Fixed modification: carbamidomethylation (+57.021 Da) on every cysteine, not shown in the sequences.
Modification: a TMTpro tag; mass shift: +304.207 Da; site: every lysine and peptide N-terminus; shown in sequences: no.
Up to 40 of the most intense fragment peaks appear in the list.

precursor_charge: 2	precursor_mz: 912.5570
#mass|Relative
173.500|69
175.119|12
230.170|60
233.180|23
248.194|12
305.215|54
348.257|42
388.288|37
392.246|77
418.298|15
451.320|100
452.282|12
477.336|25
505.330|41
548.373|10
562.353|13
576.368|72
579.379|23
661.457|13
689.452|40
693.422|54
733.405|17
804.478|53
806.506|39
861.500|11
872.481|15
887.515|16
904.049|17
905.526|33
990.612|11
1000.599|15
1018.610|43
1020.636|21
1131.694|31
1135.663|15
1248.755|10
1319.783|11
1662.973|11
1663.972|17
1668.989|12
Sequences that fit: {"VTALIESLNQK": "98%"}
PTMs: only the fixed ones
Precursor mass error: -1.0 ppm
Matched intensity: 53%
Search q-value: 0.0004
Source protein: DnaJ (Hsp40) homolog, subfamily B, member 12 (Dnajb12, Q5FVC4)
Order not fixed by the main ion series: V1-T2, I5-S7
What each peak is: {"451.320": "y1", "579.379": "y2", "693.422": "y3", "806.506": "y4", "1135.663": "y7", "1248.755": "y8", "1319.783": "y9", "505.330": "b2", "576.368": "b3", "689.452": "b4", "1018.610": "b7", "1131.694": "b8", "562.353": "y2-NH3", "1000.599": "b7-H2O", "477.336": "a2", "548.373": "a3", "661.457": "a4", "990.612": "a7", "904.049": "precursor-NH3 2+", "305.215": "intact tag"}

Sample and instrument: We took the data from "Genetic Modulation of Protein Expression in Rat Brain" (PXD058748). Organism: Rattus norvegicus. The sample: material: whole brain. For digestion, trypsin was used. Fragment spectra were generated by HCD and measured on Orbitrap Fusion.